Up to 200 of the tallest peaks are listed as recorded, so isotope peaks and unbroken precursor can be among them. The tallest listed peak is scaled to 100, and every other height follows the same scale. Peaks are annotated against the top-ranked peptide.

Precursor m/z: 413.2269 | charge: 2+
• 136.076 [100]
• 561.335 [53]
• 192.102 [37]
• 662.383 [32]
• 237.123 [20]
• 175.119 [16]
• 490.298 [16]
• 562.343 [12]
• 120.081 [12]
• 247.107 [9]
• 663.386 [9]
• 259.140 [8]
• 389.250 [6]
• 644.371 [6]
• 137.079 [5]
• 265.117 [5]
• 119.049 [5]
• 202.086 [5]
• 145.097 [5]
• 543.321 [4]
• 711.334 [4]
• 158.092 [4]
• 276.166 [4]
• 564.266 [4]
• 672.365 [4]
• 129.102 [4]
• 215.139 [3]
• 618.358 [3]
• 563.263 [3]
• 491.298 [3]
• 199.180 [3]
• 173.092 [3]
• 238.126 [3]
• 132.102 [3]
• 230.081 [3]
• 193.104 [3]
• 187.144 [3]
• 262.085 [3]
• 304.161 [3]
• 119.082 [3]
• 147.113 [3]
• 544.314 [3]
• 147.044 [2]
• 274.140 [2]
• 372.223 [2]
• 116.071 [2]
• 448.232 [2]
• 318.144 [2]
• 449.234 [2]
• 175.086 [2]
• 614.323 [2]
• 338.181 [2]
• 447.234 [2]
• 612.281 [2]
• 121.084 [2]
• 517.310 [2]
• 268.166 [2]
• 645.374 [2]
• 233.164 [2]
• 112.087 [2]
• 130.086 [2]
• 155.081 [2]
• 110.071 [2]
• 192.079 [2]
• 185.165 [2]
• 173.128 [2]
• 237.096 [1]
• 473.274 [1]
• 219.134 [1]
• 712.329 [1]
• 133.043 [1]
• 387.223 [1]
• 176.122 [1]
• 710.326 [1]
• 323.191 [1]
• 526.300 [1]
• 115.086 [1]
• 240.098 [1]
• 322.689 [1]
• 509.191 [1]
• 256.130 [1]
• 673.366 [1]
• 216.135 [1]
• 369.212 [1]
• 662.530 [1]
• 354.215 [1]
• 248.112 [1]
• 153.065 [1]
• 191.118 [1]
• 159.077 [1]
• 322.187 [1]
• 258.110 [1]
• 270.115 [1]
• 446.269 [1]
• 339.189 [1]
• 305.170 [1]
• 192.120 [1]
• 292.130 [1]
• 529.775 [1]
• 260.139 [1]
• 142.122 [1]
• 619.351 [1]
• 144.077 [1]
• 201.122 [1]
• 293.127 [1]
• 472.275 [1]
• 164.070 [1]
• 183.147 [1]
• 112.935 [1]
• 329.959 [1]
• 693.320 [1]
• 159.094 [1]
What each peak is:
y1	175.119
y2	276.166
y3	389.250
y4	490.298
y5	561.335
y6	662.383
b2	265.117
y1-NH3	158.092
y2-NH3	259.140
y3-NH3	372.223
y4-NH3	473.274
y5-H2O	543.321
y5-NH3	544.314
y6-H2O	644.371
y6-H2O²⁺	322.689
b2-H2O	247.107
b3-H2O	318.144
a2	237.123
int. TA-CO	145.097
int. TA-H2O	155.081
int. TA	173.092
int. TL-CO	187.144
int. TL	215.139
int. TAT-H2O	256.130
int. TAT	274.140
int. TATL	387.223
immonium R-NH3	112.087
immonium Y	136.076
immonium Y+i	137.079
y1-NH3+i	159.094
y1+i	176.122
a2+i	238.126
b2-H2O+i	248.112
y4+i	491.298
y5+i	562.343
y6-H2O+i	645.374
y6+i	663.386
Best candidate: YTATLTR
Assignment confidence: 0.99
Elemental formula: C36H60N10O12 | Theoretical neutral mass: 824.4392 Da | Matched intensity: 67% | From protein: Lysosomal alpha-glucosidase (GAA, P10253) | Location: 148-154 | Organism: Homo sapiens | Neutral mass: 824.439 Da | Termini: one end was not made by the enzyme | Order not shown by the fragments: none

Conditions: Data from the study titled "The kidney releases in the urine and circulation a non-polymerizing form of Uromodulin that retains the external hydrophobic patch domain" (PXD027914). The analysed material came from Homo sapiens. Sample conditions: material: urine; method: Orbitrap Exploris 480, FAIMS 3 compensation voltages, 180 min gradient. Cleaved with trypsin. Spectra were acquired by HCD fragmentation.